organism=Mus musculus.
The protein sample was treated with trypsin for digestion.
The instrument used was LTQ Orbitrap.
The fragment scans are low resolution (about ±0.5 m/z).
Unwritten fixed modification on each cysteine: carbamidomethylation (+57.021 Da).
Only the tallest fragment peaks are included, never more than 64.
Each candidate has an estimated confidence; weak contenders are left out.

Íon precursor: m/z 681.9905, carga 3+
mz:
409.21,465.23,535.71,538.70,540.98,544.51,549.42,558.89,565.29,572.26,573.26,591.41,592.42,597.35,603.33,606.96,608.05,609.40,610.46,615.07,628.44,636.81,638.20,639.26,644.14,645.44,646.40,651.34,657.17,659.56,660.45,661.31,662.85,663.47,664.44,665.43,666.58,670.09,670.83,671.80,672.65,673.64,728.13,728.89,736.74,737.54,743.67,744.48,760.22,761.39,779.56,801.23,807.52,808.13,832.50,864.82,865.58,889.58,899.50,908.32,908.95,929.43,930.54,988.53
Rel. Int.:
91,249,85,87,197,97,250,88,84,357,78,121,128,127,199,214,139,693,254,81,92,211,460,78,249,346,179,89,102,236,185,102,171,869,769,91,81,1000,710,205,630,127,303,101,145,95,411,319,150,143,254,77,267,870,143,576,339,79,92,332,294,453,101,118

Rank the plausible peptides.
* GGNSNGALCHFPFLYNNR[Label:13C(6)] (99%)

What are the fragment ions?
mz,ion
409.21,y3
572.26,y4
573.26,y4+i
606.96,b12^2
736.74,b14^2
743.67,y11^2
779.56,y12^2
808.13,y13^2
832.50,y6
864.82,y14^2
908.32,y15^2
929.43,y7
930.54,y7+i

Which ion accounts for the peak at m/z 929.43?
That peak, m/z 929.43, is y7: the last 7 residues (PFLYNNR), charge 1+.

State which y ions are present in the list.
y3, y4, y6, y7, y11, y12, y13, y14 and y15.